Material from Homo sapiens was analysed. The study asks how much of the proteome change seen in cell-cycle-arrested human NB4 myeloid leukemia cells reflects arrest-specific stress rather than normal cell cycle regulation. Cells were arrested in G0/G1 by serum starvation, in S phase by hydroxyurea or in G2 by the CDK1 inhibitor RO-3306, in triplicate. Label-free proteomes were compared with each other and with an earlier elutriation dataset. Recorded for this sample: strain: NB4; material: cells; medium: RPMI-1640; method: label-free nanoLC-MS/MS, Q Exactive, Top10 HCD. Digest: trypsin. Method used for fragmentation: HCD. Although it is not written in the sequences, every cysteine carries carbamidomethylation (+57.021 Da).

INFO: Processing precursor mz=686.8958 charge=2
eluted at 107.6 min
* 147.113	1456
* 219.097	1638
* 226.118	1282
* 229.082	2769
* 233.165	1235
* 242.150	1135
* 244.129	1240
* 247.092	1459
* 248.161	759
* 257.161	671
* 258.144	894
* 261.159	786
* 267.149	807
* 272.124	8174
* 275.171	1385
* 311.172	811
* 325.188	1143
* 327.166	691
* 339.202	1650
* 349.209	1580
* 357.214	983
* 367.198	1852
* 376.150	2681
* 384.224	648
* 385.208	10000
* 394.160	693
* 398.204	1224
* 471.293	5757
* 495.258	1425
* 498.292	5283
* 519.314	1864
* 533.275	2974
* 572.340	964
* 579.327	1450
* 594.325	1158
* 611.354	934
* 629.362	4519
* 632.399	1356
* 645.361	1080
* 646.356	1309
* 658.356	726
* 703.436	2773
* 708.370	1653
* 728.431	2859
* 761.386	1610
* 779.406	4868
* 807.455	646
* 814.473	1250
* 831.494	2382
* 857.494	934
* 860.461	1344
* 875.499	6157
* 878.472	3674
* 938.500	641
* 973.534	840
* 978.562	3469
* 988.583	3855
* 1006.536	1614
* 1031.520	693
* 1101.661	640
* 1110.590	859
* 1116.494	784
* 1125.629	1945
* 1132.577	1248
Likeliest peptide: (+43.01)-DIIIFVGTPVQK
Assignment confidence: 0.99
Modified residues: carbamylation on the N-terminus; Molecular formula: C64H105N15O18; Calculated monoisotopic mass: 1371.7762 Da; Matched intensity: 49%; From protein: Proliferation marker protein Ki-67 (MKI67, P46013)
Peaks accounted for:
* 147.113	1456 "y1"
* 219.097	1638 "n/a"
* 226.118	1282 "n/a"
* 229.082	2769 "n/a"
* 233.165	1235 "internal IF-CO"
* 242.150	1135 "n/a"
* 244.129	1240 "a2"
* 247.092	1459 "n/a"
* 248.161	759 "n/a"
* 257.161	671 "y2-H2O"
* 258.144	894 "y2-NH3"
* 261.159	786 "internal IF"
* 267.149	807 "n/a"
* 272.124	8174 "b2"
* 275.171	1385 "y2"
* 311.172	811 "n/a"
* 325.188	1143 "internal PVQ"
* 327.166	691 "n/a"
* 339.202	1650 "n/a"
* 349.209	1580 "n/a"
* 357.214	983 "a3"
* 367.198	1852 "b3-H2O"
* 376.150	2681 "n/a"
* 384.224	648 "n/a"
* 385.208	10000 "b3"
* 394.160	693 "n/a"
* 398.204	1224 "n/a"
* 471.293	5757 "y4"
* 495.258	1425 "n/a"
* 498.292	5283 "b4"
* 519.314	1864 "n/a"
* 533.275	2974 "n/a"
* 572.340	964 "y5"
* 579.327	1450 "n/a"
* 594.325	1158 "n/a"
* 611.354	934 "y6-H2O"
* 629.362	4519 "y6"
* 632.399	1356 "n/a"
* 645.361	1080 "b5"
* 646.356	1309 "n/a"
* 658.356	726 "n/a"
* 703.436	2773 "n/a"
* 708.370	1653 "n/a"
* 728.431	2859 "y7"
* 761.386	1610 "n/a"
* 779.406	4868 "n/a"
* 807.455	646 "n/a"
* 814.473	1250 "n/a"
* 831.494	2382 "n/a"
* 857.494	934 "y8-H2O"
* 860.461	1344 "n/a"
* 875.499	6157 "y8"
* 878.472	3674 "n/a"
* 938.500	641 "n/a"
* 973.534	840 "n/a"
* 978.562	3469 "n/a"
* 988.583	3855 "y9"
* 1006.536	1614 "n/a"
* 1031.520	693 "n/a"
* 1101.661	640 "y10"
* 1110.590	859 "n/a"
* 1116.494	784 "n/a"
* 1125.629	1945 "n/a"
* 1132.577	1248 "n/a"